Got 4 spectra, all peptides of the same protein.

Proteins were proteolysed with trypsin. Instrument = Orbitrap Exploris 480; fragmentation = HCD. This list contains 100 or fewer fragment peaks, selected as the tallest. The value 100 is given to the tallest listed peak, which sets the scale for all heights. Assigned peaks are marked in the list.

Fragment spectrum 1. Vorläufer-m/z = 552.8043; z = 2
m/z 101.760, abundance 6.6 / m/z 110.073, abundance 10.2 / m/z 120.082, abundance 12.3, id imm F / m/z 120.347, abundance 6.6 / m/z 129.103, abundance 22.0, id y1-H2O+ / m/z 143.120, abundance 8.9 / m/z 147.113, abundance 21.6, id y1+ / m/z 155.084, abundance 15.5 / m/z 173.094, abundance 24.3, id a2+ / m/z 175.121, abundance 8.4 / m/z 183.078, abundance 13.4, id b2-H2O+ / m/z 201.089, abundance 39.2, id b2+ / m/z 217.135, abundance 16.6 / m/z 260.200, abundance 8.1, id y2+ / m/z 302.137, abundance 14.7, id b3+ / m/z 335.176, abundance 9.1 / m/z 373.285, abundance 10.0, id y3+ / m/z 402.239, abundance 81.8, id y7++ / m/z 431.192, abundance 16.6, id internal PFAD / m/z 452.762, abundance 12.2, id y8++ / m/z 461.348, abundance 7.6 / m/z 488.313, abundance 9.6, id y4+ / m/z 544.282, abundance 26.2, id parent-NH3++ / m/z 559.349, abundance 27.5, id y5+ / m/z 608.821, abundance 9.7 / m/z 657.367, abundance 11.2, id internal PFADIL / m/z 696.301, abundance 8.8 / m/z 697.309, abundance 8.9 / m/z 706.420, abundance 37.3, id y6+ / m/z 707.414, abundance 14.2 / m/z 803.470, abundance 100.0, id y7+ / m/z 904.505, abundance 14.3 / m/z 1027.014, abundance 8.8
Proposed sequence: EATPFADILK (confidence 0.99)

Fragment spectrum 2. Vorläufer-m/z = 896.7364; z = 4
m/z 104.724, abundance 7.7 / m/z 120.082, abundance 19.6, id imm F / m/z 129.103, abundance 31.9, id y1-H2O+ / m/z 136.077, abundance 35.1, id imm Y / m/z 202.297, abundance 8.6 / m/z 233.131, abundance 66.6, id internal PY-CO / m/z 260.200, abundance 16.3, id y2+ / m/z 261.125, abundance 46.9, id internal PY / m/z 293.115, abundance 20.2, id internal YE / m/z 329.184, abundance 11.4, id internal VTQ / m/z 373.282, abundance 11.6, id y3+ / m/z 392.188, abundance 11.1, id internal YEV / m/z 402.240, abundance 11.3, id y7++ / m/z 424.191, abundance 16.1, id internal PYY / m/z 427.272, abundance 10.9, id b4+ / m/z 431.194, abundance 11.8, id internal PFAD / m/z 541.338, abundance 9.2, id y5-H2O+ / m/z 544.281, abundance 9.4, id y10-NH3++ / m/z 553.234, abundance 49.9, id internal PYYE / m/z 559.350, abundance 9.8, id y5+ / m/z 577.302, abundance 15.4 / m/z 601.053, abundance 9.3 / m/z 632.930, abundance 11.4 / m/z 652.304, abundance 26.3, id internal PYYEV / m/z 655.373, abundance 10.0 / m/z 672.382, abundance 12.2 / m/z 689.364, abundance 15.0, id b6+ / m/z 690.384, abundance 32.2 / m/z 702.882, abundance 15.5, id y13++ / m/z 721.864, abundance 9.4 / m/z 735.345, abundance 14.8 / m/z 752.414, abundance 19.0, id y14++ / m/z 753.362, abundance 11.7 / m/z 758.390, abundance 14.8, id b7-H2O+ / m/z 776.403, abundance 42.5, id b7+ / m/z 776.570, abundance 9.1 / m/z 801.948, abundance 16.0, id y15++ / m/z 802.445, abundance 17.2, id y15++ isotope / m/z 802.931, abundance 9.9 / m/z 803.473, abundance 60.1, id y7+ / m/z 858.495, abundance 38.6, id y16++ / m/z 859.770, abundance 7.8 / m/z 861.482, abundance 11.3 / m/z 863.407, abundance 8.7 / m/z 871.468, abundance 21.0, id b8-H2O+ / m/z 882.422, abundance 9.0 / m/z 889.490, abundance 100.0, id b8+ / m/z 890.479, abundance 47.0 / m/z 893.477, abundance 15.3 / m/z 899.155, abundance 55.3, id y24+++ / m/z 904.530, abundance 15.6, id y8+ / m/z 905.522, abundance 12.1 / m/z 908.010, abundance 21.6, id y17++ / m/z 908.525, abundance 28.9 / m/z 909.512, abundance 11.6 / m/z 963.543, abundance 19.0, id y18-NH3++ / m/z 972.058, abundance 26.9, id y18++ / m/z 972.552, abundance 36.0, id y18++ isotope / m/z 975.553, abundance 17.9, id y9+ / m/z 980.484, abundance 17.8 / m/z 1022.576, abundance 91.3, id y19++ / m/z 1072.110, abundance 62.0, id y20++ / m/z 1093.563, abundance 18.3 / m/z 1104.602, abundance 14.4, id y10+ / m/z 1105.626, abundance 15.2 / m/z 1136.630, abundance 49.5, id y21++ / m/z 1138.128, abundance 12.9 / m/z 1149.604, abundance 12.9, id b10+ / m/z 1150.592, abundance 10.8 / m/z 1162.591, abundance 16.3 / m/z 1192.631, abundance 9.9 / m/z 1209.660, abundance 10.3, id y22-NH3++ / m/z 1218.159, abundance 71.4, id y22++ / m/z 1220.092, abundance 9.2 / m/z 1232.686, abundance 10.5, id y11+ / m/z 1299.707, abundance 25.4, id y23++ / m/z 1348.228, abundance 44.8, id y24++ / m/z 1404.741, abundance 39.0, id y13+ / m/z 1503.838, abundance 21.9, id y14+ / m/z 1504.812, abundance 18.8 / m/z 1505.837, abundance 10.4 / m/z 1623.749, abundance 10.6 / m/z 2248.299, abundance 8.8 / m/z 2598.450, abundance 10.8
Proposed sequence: AQKVDFSIPYYEVTQVLVVGDKEATPFADILK (confidence 0.99)

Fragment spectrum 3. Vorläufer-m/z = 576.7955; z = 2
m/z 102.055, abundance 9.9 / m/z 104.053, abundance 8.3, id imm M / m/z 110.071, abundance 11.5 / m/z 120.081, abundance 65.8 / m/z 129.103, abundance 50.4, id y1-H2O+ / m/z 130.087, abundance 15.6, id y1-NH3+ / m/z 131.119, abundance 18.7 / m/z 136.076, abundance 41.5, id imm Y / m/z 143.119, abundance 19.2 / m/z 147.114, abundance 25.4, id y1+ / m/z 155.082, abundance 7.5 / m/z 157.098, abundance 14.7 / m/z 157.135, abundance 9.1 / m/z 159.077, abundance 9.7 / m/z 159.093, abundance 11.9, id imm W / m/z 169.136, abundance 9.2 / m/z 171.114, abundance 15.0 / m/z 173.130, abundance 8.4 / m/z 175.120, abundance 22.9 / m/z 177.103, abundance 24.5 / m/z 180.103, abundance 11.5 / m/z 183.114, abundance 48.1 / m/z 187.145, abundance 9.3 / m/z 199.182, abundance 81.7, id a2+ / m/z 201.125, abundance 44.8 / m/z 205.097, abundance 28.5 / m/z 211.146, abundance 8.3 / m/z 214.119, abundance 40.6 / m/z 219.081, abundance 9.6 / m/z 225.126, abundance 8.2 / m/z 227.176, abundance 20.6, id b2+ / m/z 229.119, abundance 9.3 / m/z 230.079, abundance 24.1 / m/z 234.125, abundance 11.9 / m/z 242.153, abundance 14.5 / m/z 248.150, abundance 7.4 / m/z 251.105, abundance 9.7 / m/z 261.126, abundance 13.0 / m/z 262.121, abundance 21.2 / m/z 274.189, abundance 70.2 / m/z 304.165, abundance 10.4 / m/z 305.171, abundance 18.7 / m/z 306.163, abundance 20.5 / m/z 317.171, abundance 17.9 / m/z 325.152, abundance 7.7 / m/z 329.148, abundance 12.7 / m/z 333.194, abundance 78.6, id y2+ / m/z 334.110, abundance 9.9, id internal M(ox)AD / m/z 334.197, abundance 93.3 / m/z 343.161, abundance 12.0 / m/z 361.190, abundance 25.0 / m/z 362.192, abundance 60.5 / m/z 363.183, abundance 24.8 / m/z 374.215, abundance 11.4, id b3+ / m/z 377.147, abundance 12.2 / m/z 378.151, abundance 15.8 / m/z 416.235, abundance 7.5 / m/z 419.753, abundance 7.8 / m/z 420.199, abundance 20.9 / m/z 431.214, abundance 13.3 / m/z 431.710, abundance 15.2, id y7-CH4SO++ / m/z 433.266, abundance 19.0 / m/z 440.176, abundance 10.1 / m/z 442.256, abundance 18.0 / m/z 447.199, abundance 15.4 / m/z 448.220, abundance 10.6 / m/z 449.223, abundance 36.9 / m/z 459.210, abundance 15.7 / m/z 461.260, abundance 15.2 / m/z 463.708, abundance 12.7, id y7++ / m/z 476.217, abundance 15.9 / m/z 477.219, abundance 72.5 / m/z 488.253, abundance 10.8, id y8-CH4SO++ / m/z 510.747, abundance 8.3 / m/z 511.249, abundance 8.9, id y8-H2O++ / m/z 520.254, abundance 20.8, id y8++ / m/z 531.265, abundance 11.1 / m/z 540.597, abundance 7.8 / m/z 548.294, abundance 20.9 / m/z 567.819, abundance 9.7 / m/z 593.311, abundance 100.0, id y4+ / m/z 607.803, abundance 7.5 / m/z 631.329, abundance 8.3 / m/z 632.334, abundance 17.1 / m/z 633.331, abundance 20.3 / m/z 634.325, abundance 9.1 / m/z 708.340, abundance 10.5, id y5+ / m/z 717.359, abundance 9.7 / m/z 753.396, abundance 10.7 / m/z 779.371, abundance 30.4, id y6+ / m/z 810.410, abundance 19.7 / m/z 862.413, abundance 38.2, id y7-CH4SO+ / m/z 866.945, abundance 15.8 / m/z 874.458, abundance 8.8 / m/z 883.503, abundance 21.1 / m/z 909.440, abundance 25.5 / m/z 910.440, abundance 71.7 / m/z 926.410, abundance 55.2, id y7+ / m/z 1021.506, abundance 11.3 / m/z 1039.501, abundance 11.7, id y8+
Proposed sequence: LLM(ox)ADPYWK (confidence 0.99)

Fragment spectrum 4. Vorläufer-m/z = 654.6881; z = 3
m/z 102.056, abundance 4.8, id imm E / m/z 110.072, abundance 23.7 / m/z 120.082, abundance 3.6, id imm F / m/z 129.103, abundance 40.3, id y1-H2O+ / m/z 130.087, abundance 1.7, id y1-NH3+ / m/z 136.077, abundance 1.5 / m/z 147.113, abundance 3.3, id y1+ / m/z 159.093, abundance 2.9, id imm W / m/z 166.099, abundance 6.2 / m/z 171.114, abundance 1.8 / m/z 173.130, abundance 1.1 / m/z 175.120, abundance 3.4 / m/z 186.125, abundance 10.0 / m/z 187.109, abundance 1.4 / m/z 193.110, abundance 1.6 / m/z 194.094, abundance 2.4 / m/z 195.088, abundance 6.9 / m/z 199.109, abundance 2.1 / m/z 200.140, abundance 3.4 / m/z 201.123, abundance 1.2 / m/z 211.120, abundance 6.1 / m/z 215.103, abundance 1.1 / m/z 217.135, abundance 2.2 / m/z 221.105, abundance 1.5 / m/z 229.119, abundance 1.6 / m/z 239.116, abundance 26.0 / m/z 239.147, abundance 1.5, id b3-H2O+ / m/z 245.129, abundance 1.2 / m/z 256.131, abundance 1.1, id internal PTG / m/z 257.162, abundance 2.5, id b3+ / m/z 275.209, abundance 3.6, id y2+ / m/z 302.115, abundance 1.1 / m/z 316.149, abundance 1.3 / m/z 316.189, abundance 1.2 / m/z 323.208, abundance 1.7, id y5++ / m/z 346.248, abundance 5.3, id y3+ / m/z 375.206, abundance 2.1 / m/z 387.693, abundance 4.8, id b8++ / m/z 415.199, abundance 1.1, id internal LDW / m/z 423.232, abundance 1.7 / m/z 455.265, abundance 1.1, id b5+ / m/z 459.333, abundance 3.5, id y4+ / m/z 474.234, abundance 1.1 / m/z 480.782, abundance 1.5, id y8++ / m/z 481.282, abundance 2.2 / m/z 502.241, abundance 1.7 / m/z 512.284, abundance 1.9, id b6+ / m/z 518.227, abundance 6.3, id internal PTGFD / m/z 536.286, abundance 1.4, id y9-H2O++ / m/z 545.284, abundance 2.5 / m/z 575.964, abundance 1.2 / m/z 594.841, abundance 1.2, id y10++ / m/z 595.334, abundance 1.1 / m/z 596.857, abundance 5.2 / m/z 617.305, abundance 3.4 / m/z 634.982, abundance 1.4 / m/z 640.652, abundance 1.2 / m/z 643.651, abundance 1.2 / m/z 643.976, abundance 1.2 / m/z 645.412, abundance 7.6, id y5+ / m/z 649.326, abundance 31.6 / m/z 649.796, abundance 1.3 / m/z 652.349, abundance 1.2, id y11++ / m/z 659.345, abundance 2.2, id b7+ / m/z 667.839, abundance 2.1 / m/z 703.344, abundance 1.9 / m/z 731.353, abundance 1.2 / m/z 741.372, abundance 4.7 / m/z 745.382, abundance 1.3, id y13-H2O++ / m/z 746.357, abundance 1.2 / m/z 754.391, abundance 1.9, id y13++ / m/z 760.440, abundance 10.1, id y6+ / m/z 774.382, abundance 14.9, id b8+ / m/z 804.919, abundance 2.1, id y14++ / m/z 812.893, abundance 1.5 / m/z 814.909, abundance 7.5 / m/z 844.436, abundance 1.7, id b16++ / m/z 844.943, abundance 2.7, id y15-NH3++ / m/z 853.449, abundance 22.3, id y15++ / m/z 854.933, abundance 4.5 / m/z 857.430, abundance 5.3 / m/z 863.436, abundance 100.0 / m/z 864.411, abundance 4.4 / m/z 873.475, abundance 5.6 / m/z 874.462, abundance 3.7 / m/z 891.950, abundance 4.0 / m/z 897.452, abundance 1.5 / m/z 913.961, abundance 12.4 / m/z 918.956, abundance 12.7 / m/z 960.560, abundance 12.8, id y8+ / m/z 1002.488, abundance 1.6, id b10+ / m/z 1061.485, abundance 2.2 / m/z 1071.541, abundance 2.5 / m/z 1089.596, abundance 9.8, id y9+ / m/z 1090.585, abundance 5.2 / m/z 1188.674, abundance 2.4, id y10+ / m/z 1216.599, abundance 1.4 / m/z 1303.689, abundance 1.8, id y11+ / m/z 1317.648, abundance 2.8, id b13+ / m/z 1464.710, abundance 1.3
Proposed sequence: AGKPTGFDVESLDWIAKK (confidence 0.99)

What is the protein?
Amino acid ABC transporter substrate-binding protein (C3Y92_06655, A0A4P6HIF3, Solidesulfovibrio carbinolicus).

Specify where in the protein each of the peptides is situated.
AGKPTGFDVESLDWIAKK (47-64), AQKVDFSIPYYEVTQVLVVGDKEATPFADILK (102-133), EATPFADILK (124-133), LLMADPYWK (234-242).

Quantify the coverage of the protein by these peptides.
They cover 59 of 250 residues (24%).